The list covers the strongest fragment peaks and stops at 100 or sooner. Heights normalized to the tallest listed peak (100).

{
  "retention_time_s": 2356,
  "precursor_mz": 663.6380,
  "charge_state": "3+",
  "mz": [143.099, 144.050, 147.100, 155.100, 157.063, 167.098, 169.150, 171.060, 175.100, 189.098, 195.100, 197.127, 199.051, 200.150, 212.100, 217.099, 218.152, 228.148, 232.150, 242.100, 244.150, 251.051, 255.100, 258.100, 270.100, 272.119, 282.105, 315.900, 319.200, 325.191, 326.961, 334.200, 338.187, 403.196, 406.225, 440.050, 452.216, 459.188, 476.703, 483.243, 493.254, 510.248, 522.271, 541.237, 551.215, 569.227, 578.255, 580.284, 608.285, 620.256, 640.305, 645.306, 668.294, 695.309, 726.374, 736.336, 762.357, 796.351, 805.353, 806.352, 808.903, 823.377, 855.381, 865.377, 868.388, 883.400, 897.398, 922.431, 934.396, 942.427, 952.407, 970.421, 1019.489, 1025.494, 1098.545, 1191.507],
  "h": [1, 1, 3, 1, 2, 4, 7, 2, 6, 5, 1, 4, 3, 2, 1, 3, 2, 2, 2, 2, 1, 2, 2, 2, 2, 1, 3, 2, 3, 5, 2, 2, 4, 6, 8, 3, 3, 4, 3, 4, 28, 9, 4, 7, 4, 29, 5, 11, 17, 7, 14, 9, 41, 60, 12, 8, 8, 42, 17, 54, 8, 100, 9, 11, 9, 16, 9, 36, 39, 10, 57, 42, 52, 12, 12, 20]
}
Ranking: {"DTASH(cam)VQSSPVQSDSSTAK": 0.55, "(cam)-DTASHVQSSPVQSDSSTAK": 0.10, "other": 0.35}
Same sequence; the site is what is uncertain.
Observed mass: 1987.892 Da
Matched peaks under the best match: 195.100: y4-NH3 2+, 197.127: int. PV, 218.152: y2, 272.119: int. SSP, 319.200: y3, 406.225: y4, 476.703: b9-H2O 2+, 493.254: y5, 510.248: y10 2+, 551.215: b5-H2O, 569.227: b5, 608.285: y6, 668.294: b6, 695.309: y7, 796.351: b7, 805.353: y8-H2O, 806.352: y8-NH3, 823.377: y8, 865.377: b8-H2O, 883.400: b8, 922.431: y9, 952.407: b9-H2O, 970.421: b9, 1019.489: y10

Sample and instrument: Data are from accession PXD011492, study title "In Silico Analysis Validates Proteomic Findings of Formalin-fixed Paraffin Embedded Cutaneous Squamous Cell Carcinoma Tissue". Species sampled: Homo sapiens. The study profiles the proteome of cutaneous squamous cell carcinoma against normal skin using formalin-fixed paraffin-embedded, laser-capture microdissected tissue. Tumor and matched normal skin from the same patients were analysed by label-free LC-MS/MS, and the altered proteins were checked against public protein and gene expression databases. The sample: material: skin tissue, formalin-fixed paraffin-embedded, laser-capture microdissected; clinical group: normal skin. Enzyme used for proteolysis: trypsin. Spectra were acquired on LTQ Orbitrap.